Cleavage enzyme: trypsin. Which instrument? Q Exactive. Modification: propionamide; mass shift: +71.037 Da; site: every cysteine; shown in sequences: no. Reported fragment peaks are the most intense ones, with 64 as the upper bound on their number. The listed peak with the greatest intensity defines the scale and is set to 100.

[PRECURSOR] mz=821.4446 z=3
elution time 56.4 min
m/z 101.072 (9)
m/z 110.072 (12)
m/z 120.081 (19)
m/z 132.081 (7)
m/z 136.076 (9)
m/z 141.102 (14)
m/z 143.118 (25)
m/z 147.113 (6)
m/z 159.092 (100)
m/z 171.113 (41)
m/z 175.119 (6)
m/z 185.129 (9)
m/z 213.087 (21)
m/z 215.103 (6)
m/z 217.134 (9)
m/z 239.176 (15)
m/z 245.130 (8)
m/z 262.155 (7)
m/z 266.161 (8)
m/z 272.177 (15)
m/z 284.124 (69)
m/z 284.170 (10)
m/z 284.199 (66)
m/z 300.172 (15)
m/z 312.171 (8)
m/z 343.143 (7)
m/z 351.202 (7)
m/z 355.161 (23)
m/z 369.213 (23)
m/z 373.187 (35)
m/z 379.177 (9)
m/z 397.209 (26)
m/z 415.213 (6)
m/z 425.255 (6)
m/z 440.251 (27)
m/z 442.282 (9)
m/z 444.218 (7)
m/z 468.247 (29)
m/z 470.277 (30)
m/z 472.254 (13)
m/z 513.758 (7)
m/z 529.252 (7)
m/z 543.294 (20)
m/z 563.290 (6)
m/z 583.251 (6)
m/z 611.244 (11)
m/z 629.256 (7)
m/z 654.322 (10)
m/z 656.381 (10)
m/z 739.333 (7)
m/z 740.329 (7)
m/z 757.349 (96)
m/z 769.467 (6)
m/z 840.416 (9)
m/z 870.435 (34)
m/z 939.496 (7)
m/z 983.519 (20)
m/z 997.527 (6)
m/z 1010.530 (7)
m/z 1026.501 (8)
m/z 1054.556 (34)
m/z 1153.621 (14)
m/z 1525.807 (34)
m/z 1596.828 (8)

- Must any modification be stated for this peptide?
  The answer is no.

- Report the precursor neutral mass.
  First m/z − 1.00728, then × 3: 2461.312 Da.

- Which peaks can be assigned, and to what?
  y1 +K: 147.113
y2 +H: 284.170
y3 +M: 415.213
y4 +N: 529.252
y6 +PM: 757.349
y6²⁺: 379.177
y7 +L: 870.435
y8 +I: 983.519
y9 +A: 1054.556
y10 +V: 1153.621
y13 +PFQ: 1525.807
y14 +A: 1596.828
b2 +GI: 171.113
b3 +I: 284.199
b4 +W: 470.277
y2-H2O: 266.161
y6-NH3: 740.329
y17-H2O²⁺: 939.496
a2: 143.118
a4: 442.282
internal-AI: 185.129
internal-PD: 213.087
internal-PF-CO: 217.134
internal-PF: 245.130
internal-IW-CO: 272.177
internal-PDA: 284.124
internal-IW: 300.172
internal-PMN: 343.143
internal-PFQ: 373.187
internal-PDAI: 397.209
internal-PDAIA: 468.247
internal-PFQV: 472.254
internal-PFQVA: 543.294
internal-PMNMH: 611.244
internal-PFQVAI: 656.381
imm. Q: 101.072
imm. H: 110.072
imm. F: 120.081
imm. W: 159.092

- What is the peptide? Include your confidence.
  GIIWPDAIAPFQVAILPMNMHK
How sure: near certain

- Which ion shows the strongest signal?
  At m/z 159.092 the ion is imm. W, which denotes the immonium ion of tryptophan.

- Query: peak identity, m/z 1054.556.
  m/z 1054.556: y9, the last 9 residues (AILPMNMHK), charge 1+.

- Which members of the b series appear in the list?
  b2, b3 and b4.

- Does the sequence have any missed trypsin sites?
  None.